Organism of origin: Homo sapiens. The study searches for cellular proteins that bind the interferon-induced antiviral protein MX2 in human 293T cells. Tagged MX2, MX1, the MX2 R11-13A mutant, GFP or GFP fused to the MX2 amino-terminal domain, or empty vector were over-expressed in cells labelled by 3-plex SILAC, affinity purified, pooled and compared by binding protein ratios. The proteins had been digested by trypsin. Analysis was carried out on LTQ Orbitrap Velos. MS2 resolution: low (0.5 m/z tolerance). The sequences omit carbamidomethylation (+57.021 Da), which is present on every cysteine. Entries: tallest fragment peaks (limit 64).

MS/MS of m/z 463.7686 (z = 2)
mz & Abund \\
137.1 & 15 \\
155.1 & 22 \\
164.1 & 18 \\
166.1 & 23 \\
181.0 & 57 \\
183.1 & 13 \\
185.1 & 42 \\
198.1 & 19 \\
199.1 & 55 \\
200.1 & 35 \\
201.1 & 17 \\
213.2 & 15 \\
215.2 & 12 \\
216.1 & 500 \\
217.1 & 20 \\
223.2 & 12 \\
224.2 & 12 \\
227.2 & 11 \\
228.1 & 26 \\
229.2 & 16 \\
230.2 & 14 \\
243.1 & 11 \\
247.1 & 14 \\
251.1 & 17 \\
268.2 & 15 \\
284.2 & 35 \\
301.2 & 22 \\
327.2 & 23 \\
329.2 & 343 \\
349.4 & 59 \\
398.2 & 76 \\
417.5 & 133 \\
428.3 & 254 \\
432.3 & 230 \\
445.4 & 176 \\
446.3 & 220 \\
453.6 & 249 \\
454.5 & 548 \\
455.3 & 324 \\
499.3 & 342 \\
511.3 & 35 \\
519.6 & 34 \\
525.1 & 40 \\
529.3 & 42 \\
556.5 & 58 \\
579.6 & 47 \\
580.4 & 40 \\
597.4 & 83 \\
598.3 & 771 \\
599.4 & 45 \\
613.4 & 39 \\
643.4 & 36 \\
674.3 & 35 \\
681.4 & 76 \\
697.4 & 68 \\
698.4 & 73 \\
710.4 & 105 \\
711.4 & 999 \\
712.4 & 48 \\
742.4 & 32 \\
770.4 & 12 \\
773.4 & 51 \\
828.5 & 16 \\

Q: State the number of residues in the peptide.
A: 8 residues.

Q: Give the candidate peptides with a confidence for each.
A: {"SQIVTNVR[+10.0083]": "firm, 99%"}

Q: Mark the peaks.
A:
711.4: y6
598.3: y5
454.5: precursor-H2O++
216.1: b2
329.2: b3
499.3: y4
428.3: b4
398.2: y3
199.1: b2-NH3
712.4: y6 isotope
599.4: y5 isotope
185.1: y1
529.3: b5
580.4: y5-H2O
643.4: b6
511.3: b5-H2O
284.2: y2
742.4: b7
301.2: a3